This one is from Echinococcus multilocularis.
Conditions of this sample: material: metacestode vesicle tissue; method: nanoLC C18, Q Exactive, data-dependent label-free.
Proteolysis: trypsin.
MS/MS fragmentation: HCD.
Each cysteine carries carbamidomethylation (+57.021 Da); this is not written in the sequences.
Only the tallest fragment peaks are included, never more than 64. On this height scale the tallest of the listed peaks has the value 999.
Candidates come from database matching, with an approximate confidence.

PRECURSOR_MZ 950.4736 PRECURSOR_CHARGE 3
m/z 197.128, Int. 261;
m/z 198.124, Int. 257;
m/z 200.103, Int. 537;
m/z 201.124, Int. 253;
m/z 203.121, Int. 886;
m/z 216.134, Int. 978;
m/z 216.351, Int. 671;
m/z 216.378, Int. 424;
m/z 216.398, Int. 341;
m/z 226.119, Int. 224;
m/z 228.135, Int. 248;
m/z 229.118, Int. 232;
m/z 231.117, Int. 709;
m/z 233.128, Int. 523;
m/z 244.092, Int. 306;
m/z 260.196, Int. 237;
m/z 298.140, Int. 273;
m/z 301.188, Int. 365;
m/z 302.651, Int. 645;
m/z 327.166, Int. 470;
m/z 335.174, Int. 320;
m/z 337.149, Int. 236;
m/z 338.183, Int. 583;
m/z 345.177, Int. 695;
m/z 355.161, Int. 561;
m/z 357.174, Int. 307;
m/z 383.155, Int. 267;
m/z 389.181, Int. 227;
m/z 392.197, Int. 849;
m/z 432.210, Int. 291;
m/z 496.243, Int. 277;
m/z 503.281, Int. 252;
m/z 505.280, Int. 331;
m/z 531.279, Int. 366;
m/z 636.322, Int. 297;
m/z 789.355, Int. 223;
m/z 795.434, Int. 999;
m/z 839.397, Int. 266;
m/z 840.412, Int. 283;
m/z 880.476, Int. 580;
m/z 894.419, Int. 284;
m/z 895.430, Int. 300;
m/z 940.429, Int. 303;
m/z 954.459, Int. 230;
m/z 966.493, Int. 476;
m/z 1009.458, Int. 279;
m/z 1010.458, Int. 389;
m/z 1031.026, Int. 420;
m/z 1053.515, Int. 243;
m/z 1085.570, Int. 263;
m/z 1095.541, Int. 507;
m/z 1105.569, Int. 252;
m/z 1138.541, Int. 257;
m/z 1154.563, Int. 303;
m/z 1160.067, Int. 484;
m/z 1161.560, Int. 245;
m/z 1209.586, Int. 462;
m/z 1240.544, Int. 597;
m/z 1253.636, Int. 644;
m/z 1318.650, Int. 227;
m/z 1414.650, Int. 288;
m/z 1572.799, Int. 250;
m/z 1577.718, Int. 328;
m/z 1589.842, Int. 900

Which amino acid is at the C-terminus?
K = lysine.

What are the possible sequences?
SKESVEEEGDAVPIYRPDLVMIGGMK (confidence 99%)

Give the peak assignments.
ion	m/z
y3	335.174
y4	392.197
y5	505.280
y6	636.322
y14	1589.842
y14++	795.434
y16++	880.476
y18++	966.493
y19++	1031.026
y20++	1095.541
y21++	1160.067
y22++	1209.586
b2	216.134
b3	345.177
b4	432.210
b5	531.279
b7	789.355
b16++	895.430
y14-NH3	1572.799
b2-H2O	198.124
b3-H2O	327.166
a5	503.281
internal-VP	197.128
internal-VE-CO	201.124
internal-VM-CO	203.121
internal-IGG	228.135
internal-VE	229.118
internal-VM	231.117
internal-GDA	244.092

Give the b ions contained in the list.
b2, b3, b4, b5, b7 and b16.

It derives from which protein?
LIM and SH3 domain protein 1 (EmuJ_000751400, A0A068YCP0), residues 186 to 211.

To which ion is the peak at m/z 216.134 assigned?
That peak, m/z 216.134, is b2: the first 2 residues (SK), charge 1+.

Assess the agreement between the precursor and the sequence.
m/z calculated: 950.4735. Resulting error: +0.1 ppm.